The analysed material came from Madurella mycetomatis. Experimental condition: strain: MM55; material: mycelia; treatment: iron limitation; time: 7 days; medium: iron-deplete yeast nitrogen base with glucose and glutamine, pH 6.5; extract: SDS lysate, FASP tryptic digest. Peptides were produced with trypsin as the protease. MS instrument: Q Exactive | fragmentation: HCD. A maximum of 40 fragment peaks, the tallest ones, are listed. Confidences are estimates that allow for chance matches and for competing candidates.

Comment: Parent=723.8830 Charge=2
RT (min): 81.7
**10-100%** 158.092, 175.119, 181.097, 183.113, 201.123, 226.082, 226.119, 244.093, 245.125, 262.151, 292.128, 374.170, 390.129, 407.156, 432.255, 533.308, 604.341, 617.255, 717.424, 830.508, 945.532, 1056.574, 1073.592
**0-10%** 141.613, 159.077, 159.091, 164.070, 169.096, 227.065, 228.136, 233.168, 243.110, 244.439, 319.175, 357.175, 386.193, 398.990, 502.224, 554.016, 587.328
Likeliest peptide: (pyro)-QVYQDIIATAVSR, probability 99%
Elemental formula: C64H103N17O21; Theoretical neutral mass: 1445.7514 Da; Error: +0.0 ppm; Explained intensity: 77%; Bond coverage: 9 of 12; Protein match: NAD-specific glutamate dehydrogenase (MMYC01_210667, A0A175VPX0); Protein positions: 290-302; Measured neutral mass: 1445.751 Da; Residues whose order the peaks leave open: Q1-Y3, A10-V11
Peak identities:
175.12 → y1 +R
262.15 → y2 +S
432.26 → y4 +AV
533.31 → y5 +T
604.34 → y6 +A
717.42 → y7 +I
830.51 → y8 +I
945.53 → y9 +D
1073.59 → y10 +Q
374.17 → b3 +(pyro)-QVY
502.22 → b4 +Q
617.26 → b5 +D
158.09 → y1-NH3
245.13 → y2-NH3
1056.57 → y10-NH3
183.11 → a2
244.09 → internal-QD
292.13 → internal-YQ
357.18 → internal-QDI
407.16 → internal-YQD